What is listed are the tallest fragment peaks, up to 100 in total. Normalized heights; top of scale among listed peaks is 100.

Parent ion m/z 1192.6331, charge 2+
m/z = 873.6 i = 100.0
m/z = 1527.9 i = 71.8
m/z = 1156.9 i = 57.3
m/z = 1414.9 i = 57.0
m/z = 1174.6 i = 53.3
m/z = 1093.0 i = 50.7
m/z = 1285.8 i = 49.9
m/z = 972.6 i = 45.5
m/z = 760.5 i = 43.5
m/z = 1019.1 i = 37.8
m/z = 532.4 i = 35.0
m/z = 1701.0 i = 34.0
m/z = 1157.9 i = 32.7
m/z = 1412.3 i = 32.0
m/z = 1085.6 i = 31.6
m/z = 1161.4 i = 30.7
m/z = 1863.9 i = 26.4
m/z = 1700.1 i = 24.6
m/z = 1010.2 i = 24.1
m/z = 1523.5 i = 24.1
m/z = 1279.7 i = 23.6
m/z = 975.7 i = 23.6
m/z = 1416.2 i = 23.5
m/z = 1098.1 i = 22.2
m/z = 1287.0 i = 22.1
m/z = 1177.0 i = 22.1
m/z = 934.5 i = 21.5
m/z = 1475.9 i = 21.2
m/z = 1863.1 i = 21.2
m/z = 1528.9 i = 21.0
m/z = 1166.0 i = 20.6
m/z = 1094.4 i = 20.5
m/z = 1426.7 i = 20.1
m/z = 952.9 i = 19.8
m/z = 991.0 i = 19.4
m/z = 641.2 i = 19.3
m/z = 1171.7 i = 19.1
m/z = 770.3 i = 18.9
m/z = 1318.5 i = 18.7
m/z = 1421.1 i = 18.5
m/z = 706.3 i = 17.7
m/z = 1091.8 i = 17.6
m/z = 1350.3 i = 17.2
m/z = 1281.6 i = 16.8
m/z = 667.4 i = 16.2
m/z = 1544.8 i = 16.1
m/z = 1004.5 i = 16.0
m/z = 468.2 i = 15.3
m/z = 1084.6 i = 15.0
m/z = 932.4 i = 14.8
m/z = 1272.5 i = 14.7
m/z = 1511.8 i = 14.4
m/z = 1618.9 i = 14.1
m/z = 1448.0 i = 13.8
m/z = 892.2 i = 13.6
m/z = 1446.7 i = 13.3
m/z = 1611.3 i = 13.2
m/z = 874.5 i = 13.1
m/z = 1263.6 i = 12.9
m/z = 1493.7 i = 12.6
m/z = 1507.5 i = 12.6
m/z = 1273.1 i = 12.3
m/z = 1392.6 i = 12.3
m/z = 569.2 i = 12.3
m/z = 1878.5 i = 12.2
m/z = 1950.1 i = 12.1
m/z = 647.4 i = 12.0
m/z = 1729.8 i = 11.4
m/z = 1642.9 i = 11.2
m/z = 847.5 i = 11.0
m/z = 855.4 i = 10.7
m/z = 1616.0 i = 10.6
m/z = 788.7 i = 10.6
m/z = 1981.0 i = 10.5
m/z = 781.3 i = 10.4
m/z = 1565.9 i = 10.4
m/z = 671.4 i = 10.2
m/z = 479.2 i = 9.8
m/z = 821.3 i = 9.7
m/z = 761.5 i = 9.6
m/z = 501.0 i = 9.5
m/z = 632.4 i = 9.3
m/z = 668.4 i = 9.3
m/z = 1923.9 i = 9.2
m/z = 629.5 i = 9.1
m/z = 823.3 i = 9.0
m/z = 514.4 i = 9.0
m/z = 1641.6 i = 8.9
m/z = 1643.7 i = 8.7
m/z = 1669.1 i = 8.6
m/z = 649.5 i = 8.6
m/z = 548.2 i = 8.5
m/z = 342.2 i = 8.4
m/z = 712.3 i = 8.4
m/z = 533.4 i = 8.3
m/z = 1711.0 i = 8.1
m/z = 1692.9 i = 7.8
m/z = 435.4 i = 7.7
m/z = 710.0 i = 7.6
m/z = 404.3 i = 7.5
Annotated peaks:
- 404.3: y4
- 435.4: b4
- 532.4: y5
- 533.4: y5 M+1
- 647.4: y6
- 667.4: b6-H2O
- 668.4: b6-H2O M+1
- 760.5: y7
- 761.5: y7 M+1
- 873.6: y8
- 874.5: y8 M+1
- 972.6: y9
- 975.7: y18²⁺
- 1019.1: y19²⁺
- 1085.6: y10
- 1093.0: y20²⁺
- 1156.9: y11
- 1157.9: y11 M+1
- 1281.6: b12-H2O
- 1285.8: y12
- 1414.9: y13
- 1493.7: b14-H2O
- 1511.8: b14
- 1527.9: y14
- 1528.9: y14 M+1
- 1642.9: y15
- 1700.1: y16
- 1863.1: y17
- 1863.9: y17 M+1
- 1950.1: y18
- 1981.0: b18
Candidate peptides:
* SLFSSYGDLEEAIVILDKVTGK (prob. 99%)
Mods: none
Formula: C108H174N24O36
Precursor mass error: -0.3 ppm
Explained intensity: 45%
Backbone bonds with an ion: 17 of 21
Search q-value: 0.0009
Species: Arabidopsis thaliana
Measured neutral mass: 2383.252 Da
Residues whose order the peaks leave open: S1-L2, V19-K22

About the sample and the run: Organism: Arabidopsis thaliana. The protease used was trypsin. Instrument used: LTQ Orbitrap Velos. Fragment tolerance: 0.5 m/z.